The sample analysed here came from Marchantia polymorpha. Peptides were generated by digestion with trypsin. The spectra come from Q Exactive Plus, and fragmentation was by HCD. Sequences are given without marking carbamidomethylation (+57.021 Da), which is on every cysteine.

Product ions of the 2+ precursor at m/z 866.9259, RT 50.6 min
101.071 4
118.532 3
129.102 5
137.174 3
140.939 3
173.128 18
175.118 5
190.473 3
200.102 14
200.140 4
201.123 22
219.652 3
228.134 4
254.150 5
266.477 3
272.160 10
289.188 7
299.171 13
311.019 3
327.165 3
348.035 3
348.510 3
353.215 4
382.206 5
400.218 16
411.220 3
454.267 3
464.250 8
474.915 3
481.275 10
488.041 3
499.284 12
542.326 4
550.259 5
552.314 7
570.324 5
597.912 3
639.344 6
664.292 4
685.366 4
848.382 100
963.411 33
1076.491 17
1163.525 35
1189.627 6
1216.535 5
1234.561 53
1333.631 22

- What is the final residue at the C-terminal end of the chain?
  Arginine, written R.

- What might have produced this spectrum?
  TVAQVASLDPSNSSNSR
Match probability: 99%
Lower-ranked matches: nothing close

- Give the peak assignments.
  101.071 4 imm(Q)
118.532 3 unassigned
129.102 5 unassigned
137.174 3 unassigned
140.939 3 unassigned
173.128 18 a2+
175.118 5 y1+
190.473 3 unassigned
200.102 14 int AQ
200.140 4 int QV-CO
201.123 22 b2+
219.652 3 unassigned
228.134 4 int QV
254.150 5 b3-H2O+
266.477 3 unassigned
272.160 10 b3+
289.188 7 unassigned
299.171 13 int VAQ
311.019 3 unassigned
327.165 3 unassigned
348.035 3 unassigned
348.510 3 unassigned
353.215 4 unassigned
382.206 5 b4-H2O+
400.218 16 b4+
411.220 3 unassigned
454.267 3 unassigned
464.250 8 unassigned
474.915 3 unassigned
481.275 10 b5-H2O+
488.041 3 unassigned
499.284 12 b5+
542.326 4 a6+
550.259 5 y5+
552.314 7 b6-H2O+
570.324 5 b6+
597.912 3 unassigned
639.344 6 b7-H2O+
664.292 4 y6+
685.366 4 unassigned
848.382 100 y8+
963.411 33 y9+
1076.491 17 y10+
1163.525 35 y11+
1189.627 6 unassigned
1216.535 5 unassigned
1234.561 53 y12+
1333.631 22 y13+

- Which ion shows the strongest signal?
  At m/z 848.382: y8+, corresponding to the last 8 residues (PSNSSNSR), charge 1+.

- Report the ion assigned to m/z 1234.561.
  m/z 1234.561, ion y12+, the last 12 residues (ASLDPSNSSNSR), charge 1+.

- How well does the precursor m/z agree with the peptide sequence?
  The error is -0.9 ppm, given a calculated m/z of 866.9267.